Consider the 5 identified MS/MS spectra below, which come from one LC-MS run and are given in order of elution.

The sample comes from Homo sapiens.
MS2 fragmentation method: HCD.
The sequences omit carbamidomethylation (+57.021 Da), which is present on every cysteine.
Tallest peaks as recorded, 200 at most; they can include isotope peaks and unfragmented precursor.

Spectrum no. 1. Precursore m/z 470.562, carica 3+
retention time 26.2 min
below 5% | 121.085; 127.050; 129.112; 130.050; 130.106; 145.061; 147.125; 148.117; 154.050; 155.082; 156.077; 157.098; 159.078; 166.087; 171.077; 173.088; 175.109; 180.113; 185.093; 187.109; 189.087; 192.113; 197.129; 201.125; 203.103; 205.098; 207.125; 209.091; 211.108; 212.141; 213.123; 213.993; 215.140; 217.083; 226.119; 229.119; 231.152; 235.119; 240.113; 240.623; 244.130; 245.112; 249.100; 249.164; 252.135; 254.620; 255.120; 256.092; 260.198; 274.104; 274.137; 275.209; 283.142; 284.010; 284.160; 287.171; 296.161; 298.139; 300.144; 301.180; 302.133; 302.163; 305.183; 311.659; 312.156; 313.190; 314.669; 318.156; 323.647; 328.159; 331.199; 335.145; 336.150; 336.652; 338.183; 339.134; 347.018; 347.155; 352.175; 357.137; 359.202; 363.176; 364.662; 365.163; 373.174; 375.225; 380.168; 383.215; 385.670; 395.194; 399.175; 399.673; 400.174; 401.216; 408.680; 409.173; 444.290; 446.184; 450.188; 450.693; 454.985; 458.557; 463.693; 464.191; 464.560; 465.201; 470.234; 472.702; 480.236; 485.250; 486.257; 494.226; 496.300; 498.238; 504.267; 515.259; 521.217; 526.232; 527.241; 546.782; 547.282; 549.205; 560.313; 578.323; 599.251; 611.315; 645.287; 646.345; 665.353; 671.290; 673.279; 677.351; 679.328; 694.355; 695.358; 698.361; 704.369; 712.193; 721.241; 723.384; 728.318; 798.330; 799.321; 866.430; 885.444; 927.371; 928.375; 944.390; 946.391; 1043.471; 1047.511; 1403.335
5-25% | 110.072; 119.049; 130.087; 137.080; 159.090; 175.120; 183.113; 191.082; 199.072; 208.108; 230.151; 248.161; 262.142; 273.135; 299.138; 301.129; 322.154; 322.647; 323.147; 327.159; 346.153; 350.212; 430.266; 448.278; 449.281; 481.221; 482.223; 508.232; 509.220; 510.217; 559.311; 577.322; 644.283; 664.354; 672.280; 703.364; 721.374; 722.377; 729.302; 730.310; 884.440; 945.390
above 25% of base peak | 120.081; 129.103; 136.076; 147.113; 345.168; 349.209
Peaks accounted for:
y1 147.11
y2 248.16
y3 349.21
y3²⁺ 175.11
y4 448.28
y5 577.32
y6 664.35
y7 721.37
y8 884.44
y9 1047.51
b2 226.12
b3 363.18
y1-H2O 129.10
y1-NH3 130.09
y2-H2O 230.15
y3-H2O 331.20
y4-H2O 430.27
y5-H2O 559.31
y6-H2O 646.35
y7-H2O 703.36
y8-H2O 866.43
b2-H2O 208.11
b2-NH3 209.09
b3-H2O 345.17
b3-NH3 346.15
b3-H2O²⁺ 173.09
b4-H2O 508.23
b4-NH3 509.22
b4-H2O²⁺ 254.62
b5-H2O 671.29
b5-NH3 672.28
b6-H2O 728.32
b6-NH3 729.30
b6-H2O²⁺ 364.66
b8-H2O 944.39
b8-H2O²⁺ 472.70
b9-H2O 1043.47
parent-H2O³⁺ 464.56
int(GS-H2O) 127.05
int(GS) 145.06
int(VT-H2O) 183.11
int(TT-H2O) 185.09
int(SE-CO) 189.09
int(SE-H2O) 199.07
int(VT) 201.13
int(TT) 203.10
int(PH-CO) 207.13
int(EV-H2O) 211.11
int(SE) 217.08
int(EV) 229.12
int(PH) 235.12
int(GSE-H2O) 256.09
int(HY-CO) 273.14
int(GSE) 274.10
int(HY) 301.13
int(GSEV) 373.17
int(HYY) 464.19
int(HYYG) 521.22
imm. H 110.07
imm. Y 136.08
imm. Y+i 137.08
y1+i 148.12
y2-H2O+i 231.15
y2+i 249.16
b4-H2O²⁺+i 255.12
int(HY-CO)+i 274.14
int(HY)+i 302.13
b3-NH3+i 347.16
y3+i 350.21
b6-H2O²⁺+i 365.16
y4+i 449.28
y5-H2O+i 560.31
y5+i 578.32
y6+i 665.35
b5-NH3+i 673.28
y7-H2O+i 704.37
y7+i 722.38
y7+2i 723.38
b6-NH3+i 730.31
y8+i 885.44
Best match: QPHYYGSEVTTK
Confidence: very high, 99%

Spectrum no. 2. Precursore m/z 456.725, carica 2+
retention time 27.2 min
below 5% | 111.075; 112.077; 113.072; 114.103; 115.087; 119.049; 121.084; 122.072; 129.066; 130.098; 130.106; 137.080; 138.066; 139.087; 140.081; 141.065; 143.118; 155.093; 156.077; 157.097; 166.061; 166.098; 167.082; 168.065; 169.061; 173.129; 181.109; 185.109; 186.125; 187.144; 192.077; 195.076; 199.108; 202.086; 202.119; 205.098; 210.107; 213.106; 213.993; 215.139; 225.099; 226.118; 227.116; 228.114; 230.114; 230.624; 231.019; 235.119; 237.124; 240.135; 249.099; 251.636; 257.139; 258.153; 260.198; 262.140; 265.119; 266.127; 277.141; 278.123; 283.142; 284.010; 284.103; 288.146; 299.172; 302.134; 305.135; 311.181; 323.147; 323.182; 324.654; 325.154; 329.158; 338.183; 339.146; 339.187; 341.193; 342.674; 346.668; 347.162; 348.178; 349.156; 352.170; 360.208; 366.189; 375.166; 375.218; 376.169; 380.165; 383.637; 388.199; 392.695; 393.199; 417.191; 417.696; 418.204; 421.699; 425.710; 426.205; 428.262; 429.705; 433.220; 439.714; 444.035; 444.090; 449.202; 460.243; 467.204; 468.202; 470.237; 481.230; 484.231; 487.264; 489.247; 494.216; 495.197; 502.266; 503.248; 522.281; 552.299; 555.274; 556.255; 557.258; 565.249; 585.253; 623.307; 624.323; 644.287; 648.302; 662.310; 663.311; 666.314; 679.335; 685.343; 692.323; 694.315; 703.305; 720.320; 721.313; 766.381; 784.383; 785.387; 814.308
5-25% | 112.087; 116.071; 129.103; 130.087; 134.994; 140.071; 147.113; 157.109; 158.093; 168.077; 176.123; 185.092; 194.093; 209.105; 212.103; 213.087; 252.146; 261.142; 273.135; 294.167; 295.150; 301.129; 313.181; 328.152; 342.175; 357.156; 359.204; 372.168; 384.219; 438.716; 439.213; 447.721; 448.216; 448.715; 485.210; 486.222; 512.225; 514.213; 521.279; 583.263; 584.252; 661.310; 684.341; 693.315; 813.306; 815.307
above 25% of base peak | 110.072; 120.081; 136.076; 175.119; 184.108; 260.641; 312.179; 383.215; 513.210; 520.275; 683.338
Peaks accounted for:
y1 175.12
y2 312.18
y3 383.22
y4 520.28
y4²⁺ 260.64
y5 683.34
y5²⁺ 342.18
y6 784.38
y6²⁺ 392.70
b2 230.11
y1-H2O 157.11
y1-NH3 158.09
y2-H2O 294.17
y2-NH3 295.15
y3-NH3 366.19
y4-H2O 502.27
y4-NH3 503.25
y5-NH3 666.31
y6-H2O 766.38
b2-H2O 212.10
b2-NH3 213.09
b3-H2O 375.17
b4-H2O 512.23
b4-NH3 513.21
b5-H2O 583.26
b5-NH3 584.25
b6-H2O 720.32
b6-NH3 721.31
a2 202.12
parent-H2O²⁺ 447.72
parent-NH3²⁺ 448.22
int(HA-CO) 181.11
int(HA) 209.11
int(TY-CO) 237.12
int(TY) 265.12
int(YH-CO) 273.14
int(YH) 301.13
int(YHA) 372.17
imm. H 110.07
imm. R-NH3 112.09
imm. Y 136.08
imm. H+i 111.08
imm. Y+i 137.08
y1+i 176.12
int(HA)+i 210.11
b2-H2O+i 213.11
y4²⁺+i 261.14
int(YH)+i 302.13
y2+i 313.18
y5²⁺+i 342.67
b3-H2O+i 376.17
y3+i 384.22
y6²⁺+i 393.20
parent-NH3²⁺+i 448.72
b4-NH3+i 514.21
y4+i 521.28
y4+2i 522.28
b5-NH3+i 585.25
y5+i 684.34
y5+2i 685.34
y6+i 785.39
Best match: QTYHAHR
Confidence: very high, 99%

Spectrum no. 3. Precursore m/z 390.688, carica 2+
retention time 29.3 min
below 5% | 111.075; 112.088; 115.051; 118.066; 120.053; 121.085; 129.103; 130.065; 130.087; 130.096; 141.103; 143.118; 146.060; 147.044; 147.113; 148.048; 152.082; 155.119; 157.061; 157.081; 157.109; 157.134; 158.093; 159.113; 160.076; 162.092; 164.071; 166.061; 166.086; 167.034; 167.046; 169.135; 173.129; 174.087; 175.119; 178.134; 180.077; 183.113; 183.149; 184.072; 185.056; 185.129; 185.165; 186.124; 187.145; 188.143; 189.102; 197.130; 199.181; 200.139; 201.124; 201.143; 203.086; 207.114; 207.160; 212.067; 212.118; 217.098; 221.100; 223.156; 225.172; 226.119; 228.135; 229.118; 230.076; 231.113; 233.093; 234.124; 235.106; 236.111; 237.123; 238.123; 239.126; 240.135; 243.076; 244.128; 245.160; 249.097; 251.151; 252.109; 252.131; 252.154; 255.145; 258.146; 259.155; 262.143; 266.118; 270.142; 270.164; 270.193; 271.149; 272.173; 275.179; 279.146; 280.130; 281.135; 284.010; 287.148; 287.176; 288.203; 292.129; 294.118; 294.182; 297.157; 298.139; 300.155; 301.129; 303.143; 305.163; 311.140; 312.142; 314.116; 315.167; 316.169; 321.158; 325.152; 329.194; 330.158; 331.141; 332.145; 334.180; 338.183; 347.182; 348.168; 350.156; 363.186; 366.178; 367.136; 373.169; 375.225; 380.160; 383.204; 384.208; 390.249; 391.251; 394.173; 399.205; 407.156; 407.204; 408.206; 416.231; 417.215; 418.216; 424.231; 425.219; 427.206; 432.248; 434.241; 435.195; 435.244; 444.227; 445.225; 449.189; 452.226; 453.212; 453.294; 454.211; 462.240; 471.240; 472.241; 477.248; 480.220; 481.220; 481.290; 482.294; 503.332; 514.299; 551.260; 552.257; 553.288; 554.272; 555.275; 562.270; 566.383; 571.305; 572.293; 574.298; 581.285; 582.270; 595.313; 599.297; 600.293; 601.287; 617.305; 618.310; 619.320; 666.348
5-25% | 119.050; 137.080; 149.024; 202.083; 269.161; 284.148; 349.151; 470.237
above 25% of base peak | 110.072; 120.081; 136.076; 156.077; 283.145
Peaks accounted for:
y1 156.08
y2 269.16
y3 383.20
y4 470.24
y5 617.31
b2 311.14
y2-H2O 251.15
y3-NH3 366.18
y4-H2O 452.23
y4-NH3 453.21
y5-H2O 599.30
b3-H2O 380.16
a2 283.15
int(SN-CO) 174.09
int(SN-H2O) 184.07
int(NI-CO) 200.14
int(SN) 202.08
int(FS-CO) 207.11
int(FS-H2O) 217.10
int(NI) 228.14
int(FS) 235.11
int(SNI-H2O) 297.16
int(SNI) 315.17
int(FSN-H2O) 331.14
int(FSN) 349.15
imm. H 110.07
imm. F 120.08
imm. Y 136.08
imm. H+i 111.08
imm. F+i 121.09
imm. Y+i 137.08
y1+i 157.08
int(NI-CO)+i 201.14
int(SN)+i 203.09
int(FS)+i 236.11
y2-H2O+i 252.15
y2+i 270.16
a2+i 284.15
b2+i 312.14
int(SNI)+i 316.17
int(FSN-H2O)+i 332.15
int(FSN)+i 350.16
y3+i 384.21
y4+i 471.24
y4+2i 472.24
y5+i 618.31
Best match: YFSNIH
Confidence: very high, 99%

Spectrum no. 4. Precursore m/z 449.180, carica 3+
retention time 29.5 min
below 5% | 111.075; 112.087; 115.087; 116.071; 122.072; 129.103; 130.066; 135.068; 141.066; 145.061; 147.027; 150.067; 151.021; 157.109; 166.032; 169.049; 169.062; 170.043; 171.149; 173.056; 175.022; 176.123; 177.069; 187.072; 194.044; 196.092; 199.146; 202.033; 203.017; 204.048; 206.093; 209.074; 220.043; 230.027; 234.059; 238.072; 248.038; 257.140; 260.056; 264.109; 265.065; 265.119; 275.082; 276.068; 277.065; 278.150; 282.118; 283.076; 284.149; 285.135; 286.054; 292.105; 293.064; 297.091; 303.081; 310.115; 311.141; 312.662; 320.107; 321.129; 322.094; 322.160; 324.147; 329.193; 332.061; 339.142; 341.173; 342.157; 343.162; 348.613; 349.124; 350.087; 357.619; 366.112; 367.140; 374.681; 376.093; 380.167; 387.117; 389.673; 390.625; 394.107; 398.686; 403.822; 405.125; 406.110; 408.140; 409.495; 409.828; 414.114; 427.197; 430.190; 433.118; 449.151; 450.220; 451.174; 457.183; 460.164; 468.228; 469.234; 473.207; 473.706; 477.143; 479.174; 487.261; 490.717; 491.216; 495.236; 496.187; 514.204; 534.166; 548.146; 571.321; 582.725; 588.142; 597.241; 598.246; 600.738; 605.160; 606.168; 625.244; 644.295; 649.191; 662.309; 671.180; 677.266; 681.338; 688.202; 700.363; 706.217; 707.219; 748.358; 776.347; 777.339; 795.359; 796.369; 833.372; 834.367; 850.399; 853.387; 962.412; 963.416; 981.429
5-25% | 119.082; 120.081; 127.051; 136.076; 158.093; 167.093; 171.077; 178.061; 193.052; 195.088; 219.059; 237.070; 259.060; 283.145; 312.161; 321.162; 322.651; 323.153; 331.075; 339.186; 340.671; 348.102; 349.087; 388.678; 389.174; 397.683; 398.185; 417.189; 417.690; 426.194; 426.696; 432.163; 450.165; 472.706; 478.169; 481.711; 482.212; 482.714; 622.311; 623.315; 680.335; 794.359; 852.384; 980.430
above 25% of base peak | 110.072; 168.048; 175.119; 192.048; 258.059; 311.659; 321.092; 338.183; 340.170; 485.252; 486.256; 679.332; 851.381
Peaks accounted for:
y1 175.12
y2 338.18
y3 485.25
y4 622.31
y4²⁺ 311.66
y5 679.33
y5²⁺ 340.17
y7 850.40
y1-H2O 157.11
y1-NH3 158.09
y3-NH3 468.23
y5-NH3 662.31
y6-NH3 776.35
y6-NH3²⁺ 388.68
y7-NH3 833.37
y7-NH3²⁺ 417.19
y8-NH3 962.41
y8-NH3²⁺ 481.71
int(GH-CO) 167.09
int(EG-H2O) 169.06
int(EG) 187.07
int(GH) 195.09
int(HF-CO) 257.14
int(FY-CO) 283.15
int(HF) 285.14
int(FY) 311.14
int(GHF) 342.16
imm. H 110.07
imm. R-NH3 112.09
imm. F 120.08
imm. Y 136.08
imm. H+i 111.08
y1+i 176.12
int(GH)+i 196.09
int(FY-CO)+i 284.15
y4²⁺+i 312.16
y4²⁺+2i 312.66
y2+i 339.19
y5²⁺+i 340.67
y5²⁺+2i 341.17
int(GHF)+i 343.16
y7-NH3²⁺+i 417.69
y3-NH3+i 469.23
y8-NH3²⁺+i 482.21
y8-NH3²⁺+2i 482.71
y3+i 486.26
y3+2i 487.26
y4+i 623.32
y5+i 680.34
y5+2i 681.34
y8-NH3+i 963.42
Best match: [Carbamyl]-CYEGNGHFYR
Confidence: high, 90%

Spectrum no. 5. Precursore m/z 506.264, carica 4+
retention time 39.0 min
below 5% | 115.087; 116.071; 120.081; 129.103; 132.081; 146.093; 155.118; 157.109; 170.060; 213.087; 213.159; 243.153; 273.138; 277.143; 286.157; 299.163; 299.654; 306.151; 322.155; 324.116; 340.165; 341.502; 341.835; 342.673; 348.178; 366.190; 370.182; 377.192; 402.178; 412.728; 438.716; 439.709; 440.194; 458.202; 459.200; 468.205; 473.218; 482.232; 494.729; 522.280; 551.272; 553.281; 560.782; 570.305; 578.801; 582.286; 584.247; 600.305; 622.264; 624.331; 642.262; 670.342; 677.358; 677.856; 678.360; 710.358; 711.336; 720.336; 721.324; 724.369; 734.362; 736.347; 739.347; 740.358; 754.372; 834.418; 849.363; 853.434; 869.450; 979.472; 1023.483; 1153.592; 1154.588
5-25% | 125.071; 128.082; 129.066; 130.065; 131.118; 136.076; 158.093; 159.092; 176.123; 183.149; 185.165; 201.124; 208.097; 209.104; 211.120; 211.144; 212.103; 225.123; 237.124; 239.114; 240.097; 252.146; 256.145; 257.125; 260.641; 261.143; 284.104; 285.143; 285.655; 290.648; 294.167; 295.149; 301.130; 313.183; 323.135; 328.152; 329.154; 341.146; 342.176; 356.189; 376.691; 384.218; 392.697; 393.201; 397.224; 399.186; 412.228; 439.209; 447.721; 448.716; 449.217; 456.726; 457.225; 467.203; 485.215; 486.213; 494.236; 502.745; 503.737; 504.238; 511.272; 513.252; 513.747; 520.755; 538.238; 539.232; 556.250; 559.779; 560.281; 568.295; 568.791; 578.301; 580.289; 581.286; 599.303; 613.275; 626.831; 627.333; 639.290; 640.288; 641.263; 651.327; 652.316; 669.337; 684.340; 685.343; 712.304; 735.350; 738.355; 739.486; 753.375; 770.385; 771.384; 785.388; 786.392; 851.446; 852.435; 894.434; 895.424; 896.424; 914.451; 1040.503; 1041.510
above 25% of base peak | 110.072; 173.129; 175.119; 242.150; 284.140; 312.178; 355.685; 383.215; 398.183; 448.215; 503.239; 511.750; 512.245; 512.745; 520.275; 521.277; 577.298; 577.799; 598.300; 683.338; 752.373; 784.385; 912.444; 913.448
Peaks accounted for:
y1 175.12
y2 312.18
y3 383.22
y4 520.28
y4²⁺ 260.64
y5 683.34
y5²⁺ 342.18
y6 784.39
y6²⁺ 392.70
y7 912.44
y7²⁺ 456.73
y8 1040.50
y8²⁺ 520.76
y9 1153.59
y9²⁺ 577.30
y10²⁺ 626.83
y11²⁺ 677.36
b2 211.14
b3 397.22
b4 511.27
b5 598.30
b6 669.34
b7 770.39
b8 869.45
y1-H2O 157.11
y1-NH3 158.09
y2-H2O 294.17
y2-NH3 295.15
y3-NH3 366.19
y7-H2O 894.43
y7-NH3 895.42
y7-H2O²⁺ 447.72
y7-NH3²⁺ 448.22
y8-NH3 1023.48
y8-H2O²⁺ 511.75
y8-NH3²⁺ 512.25
y9-H2O²⁺ 568.30
b4-NH3 494.24
b5-H2O 580.29
b6-H2O 651.33
b6-NH3 652.32
b7-H2O 752.37
b8-H2O 851.45
a2 183.15
a5 570.31
int(TV-CO) 173.13
int(VL-CO) 185.17
int(TV) 201.12
int(HA) 209.10
int(VL) 213.16
int(LQ) 242.15
int(PW-CO) 256.15
int(QQ) 257.13
int(PW) 284.14
int(WN) 301.13
int(PWN) 398.18
int(TYH) 402.18
int(WNSA) 459.20
int(TYHA) 473.22
int(PWNS) 485.22
int(PWNSA) 556.25
imm. H 110.07
imm. Y 136.08
imm. W 159.09
y1+i 176.12
int(LQ)+i 243.15
y4²⁺+i 261.14
int(PW)+i 285.14
y2+i 313.18
y3+i 384.22
y6²⁺+i 393.20
int(PWN)+i 399.19
y7-NH3²⁺+i 448.72
y7-NH3²⁺+2i 449.22
y7²⁺+i 457.23
y8-NH3²⁺+i 512.75
y8-NH3²⁺+2i 513.25
y4+i 521.28
y4+2i 522.28
y9²⁺+i 577.80
y9²⁺+2i 578.30
y9²⁺+3i 578.80
b5+i 599.30
b5+2i 600.31
y10²⁺+i 627.33
b6+i 670.34
y11²⁺+i 677.86
y11²⁺+2i 678.36
y5+i 684.34
y5+2i 685.34
b7-H2O+i 753.38
b7-H2O+2i 754.37
b7+i 771.38
y6+i 785.39
y6+2i 786.39
y7-NH3+i 896.42
y7+i 913.45
y7+2i 914.45
y8+i 1041.51
y9+i 1154.59
Best match: LPWNSATVLQQTYHAHR
Confidence: very high, 98%